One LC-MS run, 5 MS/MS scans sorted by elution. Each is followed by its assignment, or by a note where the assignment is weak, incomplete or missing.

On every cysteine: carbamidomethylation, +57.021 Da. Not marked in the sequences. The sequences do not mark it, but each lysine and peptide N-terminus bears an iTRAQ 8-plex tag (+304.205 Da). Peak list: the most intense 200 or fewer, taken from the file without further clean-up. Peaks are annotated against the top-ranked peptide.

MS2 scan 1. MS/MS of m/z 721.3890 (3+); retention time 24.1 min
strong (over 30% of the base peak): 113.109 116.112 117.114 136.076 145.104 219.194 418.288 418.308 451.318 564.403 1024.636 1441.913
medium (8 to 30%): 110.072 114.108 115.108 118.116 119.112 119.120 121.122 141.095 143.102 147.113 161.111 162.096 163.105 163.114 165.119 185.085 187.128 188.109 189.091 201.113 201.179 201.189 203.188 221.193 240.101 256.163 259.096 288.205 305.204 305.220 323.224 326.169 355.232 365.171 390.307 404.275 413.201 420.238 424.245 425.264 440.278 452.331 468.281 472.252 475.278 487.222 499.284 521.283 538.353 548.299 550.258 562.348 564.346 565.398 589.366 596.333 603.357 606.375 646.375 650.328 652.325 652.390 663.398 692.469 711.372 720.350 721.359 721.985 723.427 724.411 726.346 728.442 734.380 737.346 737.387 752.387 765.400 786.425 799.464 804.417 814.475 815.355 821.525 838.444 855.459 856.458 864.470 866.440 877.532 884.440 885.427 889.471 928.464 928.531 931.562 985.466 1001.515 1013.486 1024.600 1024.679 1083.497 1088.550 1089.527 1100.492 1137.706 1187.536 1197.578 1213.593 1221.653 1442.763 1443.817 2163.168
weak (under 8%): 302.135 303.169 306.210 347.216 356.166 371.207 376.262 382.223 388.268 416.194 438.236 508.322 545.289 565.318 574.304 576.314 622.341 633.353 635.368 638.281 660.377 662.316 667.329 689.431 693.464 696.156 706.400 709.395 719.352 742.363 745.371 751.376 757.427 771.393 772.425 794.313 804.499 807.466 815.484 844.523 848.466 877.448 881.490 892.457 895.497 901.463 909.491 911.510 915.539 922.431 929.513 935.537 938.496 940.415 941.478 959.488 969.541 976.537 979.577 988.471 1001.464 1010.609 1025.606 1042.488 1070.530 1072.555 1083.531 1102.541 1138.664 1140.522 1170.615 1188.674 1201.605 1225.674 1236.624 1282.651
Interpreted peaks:
reporter	113.109
reporter	114.108
reporter	115.108
reporter	116.112
reporter	117.114
reporter	118.116
reporter	119.112
reporter	119.120
reporter	121.122
b1	420.238
y1	451.318
b2	521.283
y2	564.403
a3	622.341
b3	650.328
y3	692.469
b4-H2O	719.352
b4-H2O isotope	720.350
b5	884.440
y5-NH3	931.562
b6	1013.486
b7	1100.492
b8	1213.593
Hits:
  DTESFESLQQQIK at M+1 | 85%
  DTESFESLQ(deam)QQIK | 10%
  DTESFESLQQ(deam)QIK | 5%
Either deamidation, or the instrument picked a heavier isotope.
Bonds covered: 10 of 12 | Precursor neutral mass: 2161.145 Da (M+1 peak)

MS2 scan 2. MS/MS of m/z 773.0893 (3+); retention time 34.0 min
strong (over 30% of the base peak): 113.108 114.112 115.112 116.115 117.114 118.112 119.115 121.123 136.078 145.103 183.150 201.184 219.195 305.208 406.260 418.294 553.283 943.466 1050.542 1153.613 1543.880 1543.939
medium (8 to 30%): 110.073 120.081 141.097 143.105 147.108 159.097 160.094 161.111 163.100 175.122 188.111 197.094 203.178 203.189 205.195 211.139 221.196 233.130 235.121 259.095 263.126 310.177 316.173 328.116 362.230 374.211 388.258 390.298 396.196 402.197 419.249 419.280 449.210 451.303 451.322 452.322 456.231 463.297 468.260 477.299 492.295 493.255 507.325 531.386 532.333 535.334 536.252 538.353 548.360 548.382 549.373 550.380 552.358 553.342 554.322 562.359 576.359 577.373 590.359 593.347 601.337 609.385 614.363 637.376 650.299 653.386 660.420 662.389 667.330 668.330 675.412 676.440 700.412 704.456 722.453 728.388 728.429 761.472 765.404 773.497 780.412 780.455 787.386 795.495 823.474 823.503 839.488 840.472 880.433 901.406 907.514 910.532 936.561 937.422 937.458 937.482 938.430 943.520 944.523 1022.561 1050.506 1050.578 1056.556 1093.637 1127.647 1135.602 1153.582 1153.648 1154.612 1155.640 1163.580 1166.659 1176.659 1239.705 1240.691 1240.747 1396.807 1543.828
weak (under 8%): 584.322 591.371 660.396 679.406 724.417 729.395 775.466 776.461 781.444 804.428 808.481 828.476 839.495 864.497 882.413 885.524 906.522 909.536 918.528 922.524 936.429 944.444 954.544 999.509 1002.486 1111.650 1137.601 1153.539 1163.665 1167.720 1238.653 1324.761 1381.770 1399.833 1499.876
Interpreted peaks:
immonium H	110.073
reporter	113.108
reporter	114.112
reporter	115.112
reporter	116.115
reporter	117.114
reporter	118.112
reporter	119.115
reporter	121.123
immonium Y	136.078
y1	175.122
b1	406.260
y4	456.231
y5-NH3	536.252
y5	553.283
y6-NH3	650.299
y6	667.330
y6 isotope	668.330
b4	765.404
y7	780.412
b5	880.433
b6	937.458
b7	1050.542
y9	1056.556
y10-H2O	1135.602
y10	1153.613
y10 isotope	1154.612
Hits:
  TFPDDGLLPIYINPHSGR at M+1 | 99%
Bonds covered: 12 of 17 | Precursor neutral mass: 2316.246 Da (M+1 peak)

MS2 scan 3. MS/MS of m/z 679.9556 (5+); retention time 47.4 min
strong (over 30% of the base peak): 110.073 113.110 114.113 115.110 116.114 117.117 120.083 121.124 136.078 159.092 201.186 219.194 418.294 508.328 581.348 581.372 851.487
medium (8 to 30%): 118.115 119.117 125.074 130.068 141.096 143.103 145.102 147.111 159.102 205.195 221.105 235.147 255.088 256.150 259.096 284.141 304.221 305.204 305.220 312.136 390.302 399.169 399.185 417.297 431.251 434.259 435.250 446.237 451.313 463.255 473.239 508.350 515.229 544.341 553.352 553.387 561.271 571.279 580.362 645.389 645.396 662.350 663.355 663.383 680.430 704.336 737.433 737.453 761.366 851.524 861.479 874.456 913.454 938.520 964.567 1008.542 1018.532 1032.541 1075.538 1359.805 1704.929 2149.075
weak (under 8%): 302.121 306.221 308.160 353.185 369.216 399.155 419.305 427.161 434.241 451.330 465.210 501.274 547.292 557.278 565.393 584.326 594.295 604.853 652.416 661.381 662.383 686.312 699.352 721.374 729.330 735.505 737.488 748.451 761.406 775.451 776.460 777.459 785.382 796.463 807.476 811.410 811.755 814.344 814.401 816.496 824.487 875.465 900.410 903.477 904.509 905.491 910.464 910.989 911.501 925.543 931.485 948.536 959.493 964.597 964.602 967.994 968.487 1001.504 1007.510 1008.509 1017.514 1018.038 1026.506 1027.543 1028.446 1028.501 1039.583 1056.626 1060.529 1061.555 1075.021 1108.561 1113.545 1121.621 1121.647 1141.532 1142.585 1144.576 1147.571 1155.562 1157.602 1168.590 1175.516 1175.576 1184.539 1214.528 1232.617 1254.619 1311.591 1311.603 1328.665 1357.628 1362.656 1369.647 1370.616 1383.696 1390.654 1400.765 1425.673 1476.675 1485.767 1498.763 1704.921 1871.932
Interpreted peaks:
immonium H	110.073
reporter	113.110
reporter	114.113
reporter	115.110
reporter	116.114
reporter	117.117
reporter	118.115
reporter	119.117
immonium Y	136.078
immonium W	159.092
a1	390.302
b1	418.294
y1	451.313
a2	553.352
b2	581.348
y3	645.396
b4	737.453
y18 3+	811.410
b5	851.487
y5	861.479
y13 2+	910.464
y14-NH3 2+	959.493
b6	964.567
y14 2+	967.994
y14 2+ isotope	968.487
y6	1008.542
y15 2+	1017.514
y16 2+	1075.021
y7	1121.621
y12	1704.929
y16	2149.075
Hits:
  IYVGNLPWDVDN(deam)GRLEQIFSEHGK | 70%
  IYVGNLPWDVDNGRLEQIFSEHGK at M+1 | 10%
Either deamidation, or the instrument picked a heavier isotope.
Precursor neutral mass: 3394.742 Da

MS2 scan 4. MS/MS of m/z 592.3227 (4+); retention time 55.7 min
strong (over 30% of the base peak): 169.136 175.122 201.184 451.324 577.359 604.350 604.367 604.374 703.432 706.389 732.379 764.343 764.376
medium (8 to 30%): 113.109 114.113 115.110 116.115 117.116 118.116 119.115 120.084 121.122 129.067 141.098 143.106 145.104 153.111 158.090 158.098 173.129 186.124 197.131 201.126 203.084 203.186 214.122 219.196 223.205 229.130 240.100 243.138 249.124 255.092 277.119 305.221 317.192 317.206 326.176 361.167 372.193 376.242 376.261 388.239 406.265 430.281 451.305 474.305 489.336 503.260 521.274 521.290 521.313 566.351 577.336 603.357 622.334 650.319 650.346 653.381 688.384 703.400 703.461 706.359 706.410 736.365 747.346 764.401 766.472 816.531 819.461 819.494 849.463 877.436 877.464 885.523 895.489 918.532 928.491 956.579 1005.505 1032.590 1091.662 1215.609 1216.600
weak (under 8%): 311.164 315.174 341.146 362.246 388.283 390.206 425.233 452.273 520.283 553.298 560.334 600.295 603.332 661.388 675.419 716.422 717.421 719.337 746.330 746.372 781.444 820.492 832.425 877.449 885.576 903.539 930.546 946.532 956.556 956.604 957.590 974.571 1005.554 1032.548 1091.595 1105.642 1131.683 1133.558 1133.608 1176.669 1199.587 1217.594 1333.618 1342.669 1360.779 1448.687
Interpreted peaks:
reporter	113.109
reporter	114.113
reporter	115.110
reporter	116.115
reporter	117.116
reporter	118.116
reporter	119.115
reporter	121.122
y1-NH3	158.090
y1	175.122
y2-NH3	229.130
y3	317.192
int. IEF-H2O	372.193
int. IEF	390.206
b1	406.265
y4	430.281
b2	521.290
y5	577.336
a3	622.334
b3	650.319
y6-H2O	688.384
y6	706.389
b4-H2O	746.372
b4-NH3	747.346
b4	764.376
y7	819.461
y15-H2O 2+	849.463
b5	877.464
y8	918.532
b6	1005.505
y9	1032.590
b7	1133.558
y12	1360.779
Hits:
  TDENIQQTVNVIEFLAAR at M+1 | 90%
Bonds covered: 15 of 17 | Precursor neutral mass: 2365.262 Da (M+1 peak)

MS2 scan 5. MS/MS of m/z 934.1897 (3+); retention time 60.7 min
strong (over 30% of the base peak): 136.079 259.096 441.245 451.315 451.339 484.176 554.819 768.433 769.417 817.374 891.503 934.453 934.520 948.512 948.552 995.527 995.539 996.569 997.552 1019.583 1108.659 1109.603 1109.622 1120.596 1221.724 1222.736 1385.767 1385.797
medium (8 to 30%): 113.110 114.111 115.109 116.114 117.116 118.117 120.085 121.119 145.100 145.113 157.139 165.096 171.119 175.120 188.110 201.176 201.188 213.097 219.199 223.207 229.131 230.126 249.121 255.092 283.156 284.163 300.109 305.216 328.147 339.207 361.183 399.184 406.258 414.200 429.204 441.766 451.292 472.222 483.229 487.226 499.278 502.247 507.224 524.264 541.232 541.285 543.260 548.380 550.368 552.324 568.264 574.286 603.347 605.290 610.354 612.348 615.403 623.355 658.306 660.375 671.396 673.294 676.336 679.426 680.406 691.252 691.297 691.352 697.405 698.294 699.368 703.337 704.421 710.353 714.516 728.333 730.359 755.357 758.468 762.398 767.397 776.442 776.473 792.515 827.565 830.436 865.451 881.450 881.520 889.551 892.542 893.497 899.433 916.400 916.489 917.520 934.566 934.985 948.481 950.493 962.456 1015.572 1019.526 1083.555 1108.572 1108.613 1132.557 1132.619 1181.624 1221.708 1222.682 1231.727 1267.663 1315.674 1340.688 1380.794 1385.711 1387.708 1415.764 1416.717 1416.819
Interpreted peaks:
reporter	113.110
reporter	114.111
reporter	115.109
reporter	116.114
reporter	117.116
reporter	118.117
reporter	121.119
b1	406.258
y1	451.315
b3	610.354
y3	679.426
y10-NH3 2+	699.368
b5	768.433
y4-H2O	776.442
y5	891.503
y13-H2O 2+	893.497
y6	948.512
y14-H2O 2+	950.493
b7	995.539
y7	1019.583
b8	1108.613
b8 isotope	1109.622
y8	1120.596
b9	1221.708
y9	1267.663
Hits:
  TGFSAINLIYFFTAGPDEVK at M+2 | 95%
Bonds covered: 13 of 19 | Precursor neutral mass: 2799.547 Da (M+2 peak)

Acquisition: The sample was obtained from Arachis hypogaea. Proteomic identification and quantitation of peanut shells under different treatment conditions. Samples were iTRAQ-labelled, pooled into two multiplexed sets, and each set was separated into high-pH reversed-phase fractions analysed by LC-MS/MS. The sample: run type: fraction series; material: shell; extract: high-pH reversed-phase peptide fraction; itraq channels: mixed treatment conditions. The proteins were cleaved with trypsin. Data acquired on TripleTOF 5600.